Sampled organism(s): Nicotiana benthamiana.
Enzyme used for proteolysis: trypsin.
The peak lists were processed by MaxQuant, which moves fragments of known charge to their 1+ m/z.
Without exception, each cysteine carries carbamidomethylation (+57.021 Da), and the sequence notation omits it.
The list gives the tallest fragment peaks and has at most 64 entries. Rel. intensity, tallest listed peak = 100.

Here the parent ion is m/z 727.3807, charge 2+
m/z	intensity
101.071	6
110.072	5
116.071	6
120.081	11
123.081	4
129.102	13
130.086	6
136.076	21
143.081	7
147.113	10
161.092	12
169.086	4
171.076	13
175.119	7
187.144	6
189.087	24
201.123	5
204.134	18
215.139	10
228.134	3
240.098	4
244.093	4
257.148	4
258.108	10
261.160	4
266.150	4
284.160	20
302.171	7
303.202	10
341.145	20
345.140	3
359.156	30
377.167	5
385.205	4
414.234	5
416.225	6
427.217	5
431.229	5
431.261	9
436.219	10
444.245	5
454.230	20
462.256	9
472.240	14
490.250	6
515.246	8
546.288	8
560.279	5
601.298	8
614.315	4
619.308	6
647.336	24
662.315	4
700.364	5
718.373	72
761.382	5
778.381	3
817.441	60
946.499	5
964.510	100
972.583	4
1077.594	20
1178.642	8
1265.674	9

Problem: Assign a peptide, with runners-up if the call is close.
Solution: STSTLFVATDQVGK
P(correct): 99%
Competing matches: none close

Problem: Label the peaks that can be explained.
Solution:
101.07  Imm-Q
120.08  Imm-F
129.10  y1-H2O
130.09  y1-NH3
147.11  y1
161.09  a2
171.08  b2-H2O
187.14  internal TL-CO
189.09  b2
204.13  y2
215.14  internal TL
228.13  internal QV
244.09  internal DQ
258.11  b3-H2O
261.16  internal LF
284.16  internal STL-H2O
302.17  internal STL
303.20  y3
345.14  internal TDQ
359.16  b4-H2O
377.17  b4
414.23  y4-NH3
431.26  y4
462.26  a5
472.24  b5-H2O
490.25  b5
546.29  y5
619.31  b6-H2O
647.34  y6
700.36  y7-H2O
718.37  y7
817.44  y8
946.50  y9-H2O
964.51  y9
1077.59  y10
1178.64  y11
1265.67  y12

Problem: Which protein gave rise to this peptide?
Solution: Stem-specific protein TSJT1 (LOC104216878, A0A1U7VTR5, Nicotiana sylvestris), residues 140 to 153; it is shared, with other genes numbering 1.